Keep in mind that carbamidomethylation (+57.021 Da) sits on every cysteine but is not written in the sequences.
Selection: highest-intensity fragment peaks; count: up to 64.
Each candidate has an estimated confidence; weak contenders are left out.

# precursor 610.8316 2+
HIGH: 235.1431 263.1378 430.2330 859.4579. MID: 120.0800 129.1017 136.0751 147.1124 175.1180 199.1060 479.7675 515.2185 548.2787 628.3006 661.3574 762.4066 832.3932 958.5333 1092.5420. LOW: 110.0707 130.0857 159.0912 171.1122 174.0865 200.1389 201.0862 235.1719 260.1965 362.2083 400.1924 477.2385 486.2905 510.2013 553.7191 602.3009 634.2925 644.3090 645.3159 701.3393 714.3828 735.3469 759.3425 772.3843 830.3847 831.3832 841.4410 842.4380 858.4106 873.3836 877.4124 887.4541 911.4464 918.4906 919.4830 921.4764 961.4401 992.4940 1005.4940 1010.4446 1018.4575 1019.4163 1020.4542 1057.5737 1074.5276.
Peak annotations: 175.1180 is y1 +R; 477.2385 is y4 +SQS; 548.2787 is y5 +A; 661.3574 is y6 +L; 762.4066 is y7 +T; 859.4579 is y8 +P; 430.2330 is y8^2; 958.5333 is y9 +V; 479.7675 is y9^2; 263.1378 is b2 +YV; 362.2083 is b3 +V; 841.4410 is y8-H2O; 842.4380 is y8-NH3; 235.1431 is a2; 171.1122 is internal PT-CO; 199.1060 is internal PT; 136.0751 is immonium Y
Top candidate: YVVPTLASQSR, 99%
Formula: C54H89N15O17
Calculated mass: 1219.6561 Da
Mass error: -6.1 ppm
Share of listed intensity explained: 65%
Protein: IgGFc-binding protein (FCGBP, Q9Y6R7)
Specificity: one end was not made by the enzyme
Order not shown by the fragments: Y1-V2, S8-S10

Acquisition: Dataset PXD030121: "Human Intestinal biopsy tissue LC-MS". Taxon: Homo sapiens. Sample details: material: colon biopsy tissue; clinical group: severe ulcerative colitis; treatment: none (no infliximab history). The peptides result from digestion with trypsin. The spectra come from Orbitrap Exploris 480, and fragmentation was by HCD.